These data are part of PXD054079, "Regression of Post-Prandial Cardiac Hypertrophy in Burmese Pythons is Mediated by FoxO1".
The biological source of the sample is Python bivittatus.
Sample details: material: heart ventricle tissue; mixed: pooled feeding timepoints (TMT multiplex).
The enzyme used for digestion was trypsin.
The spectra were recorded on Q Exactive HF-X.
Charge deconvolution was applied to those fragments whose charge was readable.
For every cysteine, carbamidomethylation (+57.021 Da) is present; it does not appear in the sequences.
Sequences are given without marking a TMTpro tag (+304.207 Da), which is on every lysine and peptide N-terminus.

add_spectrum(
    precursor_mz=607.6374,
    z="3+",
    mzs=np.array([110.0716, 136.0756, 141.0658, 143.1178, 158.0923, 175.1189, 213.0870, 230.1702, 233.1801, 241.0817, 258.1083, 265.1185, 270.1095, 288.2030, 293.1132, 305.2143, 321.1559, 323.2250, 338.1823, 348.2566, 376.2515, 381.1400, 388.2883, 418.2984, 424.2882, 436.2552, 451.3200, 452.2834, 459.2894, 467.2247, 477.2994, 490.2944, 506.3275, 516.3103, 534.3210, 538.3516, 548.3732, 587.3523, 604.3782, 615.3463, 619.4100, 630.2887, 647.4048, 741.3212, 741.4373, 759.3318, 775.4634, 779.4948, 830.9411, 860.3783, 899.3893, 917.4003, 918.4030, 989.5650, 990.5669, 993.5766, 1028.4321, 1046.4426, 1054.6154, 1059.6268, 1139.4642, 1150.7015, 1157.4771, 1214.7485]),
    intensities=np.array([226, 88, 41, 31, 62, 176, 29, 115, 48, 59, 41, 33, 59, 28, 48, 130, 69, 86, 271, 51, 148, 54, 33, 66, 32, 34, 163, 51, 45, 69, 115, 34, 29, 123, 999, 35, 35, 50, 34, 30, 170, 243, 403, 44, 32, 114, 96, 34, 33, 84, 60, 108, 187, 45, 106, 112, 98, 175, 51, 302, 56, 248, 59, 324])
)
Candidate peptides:
  ATGLQEGTEYEYR, probability 99%
Mods: only the fixed ones
Monoisotopic mass: 1819.8913 Da
Precursor error: -0.5 ppm
Bonds covered: 12 of 12
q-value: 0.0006
Protein match: Titin (TTN, A0A9F5I8Y1)
Order not shown by the fragments: none
Annotation: {"175.1189": "y1", "338.1823": "y2", "467.2247": "y3", "630.2887": "y4", "759.3318": "y5", "860.3783": "y6", "917.4003": "y7", "1046.4426": "y8", "376.2515": "b1", "477.2994": "b2", "534.3210": "b3", "647.4048": "b4", "775.4634": "b5", "158.0923": "y1-NH3", "321.1559": "y2-NH3", "741.3212": "y5-H2O", "899.3893": "y7-H2O", "1028.4321": "y8-H2O", "1157.4771": "y9-NH3", "459.2894": "b2-H2O", "516.3103": "b3-H2O", "348.2566": "a1", "506.3275": "a3", "619.4100": "a4", "258.1083": "internal-QE", "265.1185": "internal-EY-CO", "293.1132": "internal-EY", "136.0756": "immonium Y", "305.2143": "whole tag"}